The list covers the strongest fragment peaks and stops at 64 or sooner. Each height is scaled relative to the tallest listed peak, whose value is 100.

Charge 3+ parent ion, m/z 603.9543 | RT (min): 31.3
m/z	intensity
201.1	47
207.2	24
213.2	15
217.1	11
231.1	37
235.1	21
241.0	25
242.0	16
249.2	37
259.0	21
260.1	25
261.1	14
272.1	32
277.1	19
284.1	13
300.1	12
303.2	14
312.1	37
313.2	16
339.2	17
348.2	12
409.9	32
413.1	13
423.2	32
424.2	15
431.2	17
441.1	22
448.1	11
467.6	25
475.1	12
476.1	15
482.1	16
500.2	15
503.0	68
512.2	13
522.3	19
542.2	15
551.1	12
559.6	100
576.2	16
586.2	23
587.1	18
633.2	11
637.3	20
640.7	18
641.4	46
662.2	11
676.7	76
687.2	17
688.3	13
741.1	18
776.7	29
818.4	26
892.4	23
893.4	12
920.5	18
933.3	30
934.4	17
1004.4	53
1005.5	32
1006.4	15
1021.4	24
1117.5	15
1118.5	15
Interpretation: EEAEAYLADMQQQKR
Estimated probability: 99%
PTMs: none
Chemical formula: C75H120N22O28S
Precursor mass error: +2.6 ppm
Share of listed intensity explained: 43%
Bond coverage: 9 of 14
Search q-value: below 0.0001
Protein match: Sulfite reductase [NADPH] flavoprotein alpha-component (cysJ, O32214)
Location: 585-599
Species: Bacillus subtilis
Precursor neutral mass: 1808.841 Da
Order not shown by the fragments: A5-Y6, K14-R15
Interpreted peaks: 231.1 is a2+, 241.0 is b2-H2O+, 259.0 is b2+, 303.2 is y2+, 312.1 is y7+++ or b3-H2O+, 409.9 is y6++, 431.2 is y3+ or a4+, 441.1 is b4-H2O+, 503.0 is y8++, 559.6 is y9++, 676.7 is y11++, 687.2 is y5+, 741.1 is y12++, 818.4 is y6+, 933.3 is y7+, 934.4 is y7+ isotope, 1004.4 is y8+, 1005.5 is y8+ isotope, 1117.5 is y9+

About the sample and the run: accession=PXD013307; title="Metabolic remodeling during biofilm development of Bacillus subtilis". The sample analysed here came from Bacillus subtilis subsp. subtilis NCIB 3610 = ATCC 6051 = DSM 10. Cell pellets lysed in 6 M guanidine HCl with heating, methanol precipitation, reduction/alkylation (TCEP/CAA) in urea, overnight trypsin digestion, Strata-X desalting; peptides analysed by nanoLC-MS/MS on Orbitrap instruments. Sample conditions: strain: NCIB 3610; material: pellicle biofilm cells; time: 32 h. The peptides result from digestion with trypsin. The data were collected using HCD fragmentation. MS2 resolution: low (0.5 m/z tolerance).